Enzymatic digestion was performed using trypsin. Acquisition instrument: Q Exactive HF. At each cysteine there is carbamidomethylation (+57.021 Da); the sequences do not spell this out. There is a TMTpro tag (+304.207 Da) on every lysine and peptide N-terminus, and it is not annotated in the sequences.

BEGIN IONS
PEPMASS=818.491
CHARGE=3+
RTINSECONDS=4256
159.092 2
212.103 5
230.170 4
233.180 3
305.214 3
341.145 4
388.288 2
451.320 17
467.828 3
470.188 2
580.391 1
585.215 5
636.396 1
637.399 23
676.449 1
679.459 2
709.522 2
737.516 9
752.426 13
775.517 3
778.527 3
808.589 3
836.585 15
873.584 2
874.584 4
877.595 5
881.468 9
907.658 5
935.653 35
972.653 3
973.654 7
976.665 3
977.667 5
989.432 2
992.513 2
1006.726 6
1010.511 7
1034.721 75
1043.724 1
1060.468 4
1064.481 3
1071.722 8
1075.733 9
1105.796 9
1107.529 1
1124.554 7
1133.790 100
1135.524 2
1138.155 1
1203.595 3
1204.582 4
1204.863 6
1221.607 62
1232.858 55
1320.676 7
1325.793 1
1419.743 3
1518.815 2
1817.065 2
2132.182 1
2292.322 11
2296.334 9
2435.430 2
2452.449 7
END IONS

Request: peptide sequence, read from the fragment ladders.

Precursor: m/z 818.491; charge: 3+; neutral mass: 2452.451 Da.

The y series is read from the C-terminus and starts from water plus a proton (19.018):
y1 451.320: +432.302 = K(+304.21)
y2 637.399: +186.079 = W
y3 752.426: +115.027 = D
y4 881.468: +129.042 = E
y5 1010.511: +129.043 = E
y6 1124.554: +114.043 = N
y7 1221.607: +97.053 = P
y8 1320.676: +99.069 = V
y9 1419.743: +99.067 = V
y10 1518.815: +99.072 = V
Taking the last y ion from MH+ leaves 934.64 = residues left unassigned

b series (read from the N-terminus; start 1.007, a proton):
b1 737.516: +736.509 = K(+304.21) with the terminal +304.21
b2 836.585: +99.069 = V
b3 935.653: +99.068 = V
b4 1034.721: +99.068 = V
b5 1133.790: +99.069 = V
b6 1232.858: +99.068 = V
b? 1817.065: +584.207 = residues left unassigned
From the last b ion to the whole peptide (MH+ - H2O): 618.38 = a gap that fits K(+304.21) + W (order open)

The spectrum matches KVVVVVPNEEDWK, whose calculated mass is 2452.451 Da.

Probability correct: 99%
Annotated peaks: 159.09 = imm(W); 212.10 = internal PN; 305.21 = whole tag; 341.15 = internal PNE; 451.32 = y(1); 470.19 = internal PNEE; 585.22 = internal PNEED; 637.40 = y(2); 709.52 = a(1); 737.52 = b(1); 752.43 = y(3); 808.59 = a(2); 836.59 = b(2); 881.47 = y(4); 907.66 = a(3); 935.65 = b(3); 1006.73 = a(4); 1010.51 = y(5); 1034.72 = b(4); 1105.80 = a(5); 1107.53 = y(6)-NH3; 1124.55 = y(6); 1133.79 = b(5); 1203.60 = y(7)-H2O; 1204.58 = y(7)-NH3; 1204.86 = a(6); 1221.61 = y(7); 1232.86 = b(6); 1320.68 = y(8); 1419.74 = y(9); 1518.82 = y(10); 1817.07 = b(11)